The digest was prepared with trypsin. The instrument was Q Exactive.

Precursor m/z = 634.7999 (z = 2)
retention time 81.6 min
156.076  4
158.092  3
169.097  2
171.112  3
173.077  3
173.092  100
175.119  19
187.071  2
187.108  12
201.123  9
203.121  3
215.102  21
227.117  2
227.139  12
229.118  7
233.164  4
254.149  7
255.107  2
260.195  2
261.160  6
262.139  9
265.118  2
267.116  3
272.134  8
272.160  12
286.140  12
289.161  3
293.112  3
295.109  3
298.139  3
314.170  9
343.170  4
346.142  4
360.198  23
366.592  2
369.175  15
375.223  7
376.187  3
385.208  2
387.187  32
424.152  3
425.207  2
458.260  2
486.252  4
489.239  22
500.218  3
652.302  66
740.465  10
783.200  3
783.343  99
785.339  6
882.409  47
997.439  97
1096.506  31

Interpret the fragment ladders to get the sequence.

In neutral form, the 2+ precursor at m/z 634.7999 has a mass of 1267.585 Da.

Stepping through the y ions from the C-terminus, beginning from water plus a proton (19.018):
y1 175.119: +156.101 = R
y2 289.161: +114.042 = N
y3 360.198: +71.037 = A
y4 489.239: +129.041 = E
y5 652.302: +163.063 = Y
y6 783.343: +131.041 = M
y7 882.409: +99.066 = V
y8 997.439: +115.030 = D
y9 1096.506: +99.067 = V
Between the last y ion and the whole peptide (MH+): 172.09 = a gap that could be A + T

b ions: N-terminus first, starting mass one proton (1.007):
b2 173.092: +172.085 = a gap that could be A + T
b3 272.160: +99.068 = V
b4 387.187: +115.027 = D
b5 486.252: +99.065 = V

Partial sequence: <172.085>VDVMYEANR.

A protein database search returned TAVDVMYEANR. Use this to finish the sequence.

Gap 172.085 -> TA (172.085)
The peptide's calculated mass is 1267.587 Da.

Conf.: near certain
Peak assignments: 175.119 -> y1 | 289.161 -> y2 | 360.198 -> y3 | 489.239 -> y4 | 652.302 -> y5 | 783.343 -> y6 | 882.409 -> y7 | 997.439 -> y8 | 1096.506 -> y9 | 173.092 -> b2 | 272.160 -> b3 | 387.187 -> b4 | 486.252 -> b5 | 158.092 -> y1-NH3 | 272.134 -> y2-NH3 | 343.170 -> y3-NH3 | 254.149 -> b3-H2O | 369.175 -> b4-H2O | 458.260 -> a5 | 171.112 -> int. AV | 187.108 -> int. VD-CO | 215.102 -> int. VD | 265.118 -> int. YE-CO | 267.116 -> int. MY-CO | 286.140 -> int. AVD | 293.112 -> int. YE | 295.109 -> int. MY | 314.170 -> int. VDV | 346.142 -> int. DVM | 385.208 -> int. AVDV | 424.152 -> int. MYE